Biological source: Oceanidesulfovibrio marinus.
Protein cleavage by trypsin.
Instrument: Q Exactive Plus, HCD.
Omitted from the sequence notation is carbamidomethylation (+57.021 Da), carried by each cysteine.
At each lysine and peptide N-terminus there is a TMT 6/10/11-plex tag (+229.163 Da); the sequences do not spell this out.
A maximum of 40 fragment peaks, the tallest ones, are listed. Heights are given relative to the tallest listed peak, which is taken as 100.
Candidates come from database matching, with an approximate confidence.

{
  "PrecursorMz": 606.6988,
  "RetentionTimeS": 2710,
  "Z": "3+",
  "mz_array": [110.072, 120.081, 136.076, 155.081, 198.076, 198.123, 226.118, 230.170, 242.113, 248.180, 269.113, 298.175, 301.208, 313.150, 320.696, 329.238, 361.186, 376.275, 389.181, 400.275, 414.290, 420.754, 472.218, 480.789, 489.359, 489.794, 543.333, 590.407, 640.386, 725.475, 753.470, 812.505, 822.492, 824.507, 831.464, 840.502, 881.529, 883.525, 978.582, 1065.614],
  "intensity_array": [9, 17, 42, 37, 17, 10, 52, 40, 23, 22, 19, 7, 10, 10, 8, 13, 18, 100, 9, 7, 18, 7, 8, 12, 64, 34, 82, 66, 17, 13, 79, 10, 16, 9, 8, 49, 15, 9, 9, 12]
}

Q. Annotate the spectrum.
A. 376.28 -> y1 +K | 489.36 -> y2 +L | 590.41 -> y3 +T | 824.51 -> y5 +AY | 881.53 -> y6 +G | 978.58 -> y7 +P | 489.79 -> y7²⁺ | 301.21 -> b1 +A | 414.29 -> b2 +L | 543.33 -> b3 +E | 640.39 -> b4 +P | 753.47 -> b5 +I | 840.50 -> b6 +S | 1065.61 -> b9 +PGA | 480.79 -> y7-H2O²⁺ | 822.49 -> b6-H2O | 725.48 -> a5 | 812.51 -> a6 | 155.08 -> int. PG | 226.12 -> int. PGA | 242.11 -> int. SPG | 298.18 -> int. PIS | 313.15 -> int. SPGA | 389.18 -> int. PGAY | 136.08 -> Y immonium | 230.17 -> tag ion

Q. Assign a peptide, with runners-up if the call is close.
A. ALEPISPGAYTLK
Match probability: 0.99
Competing matches: nothing close

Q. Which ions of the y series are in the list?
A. y1, y2, y3, y5, y6 and y7.

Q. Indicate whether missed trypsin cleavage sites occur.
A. None present.

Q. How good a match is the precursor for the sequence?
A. m/z calculated: 606.6974. Resulting error: +2.3 ppm.

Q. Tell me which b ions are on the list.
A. b1, b2, b3, b4, b5, b6 and b9.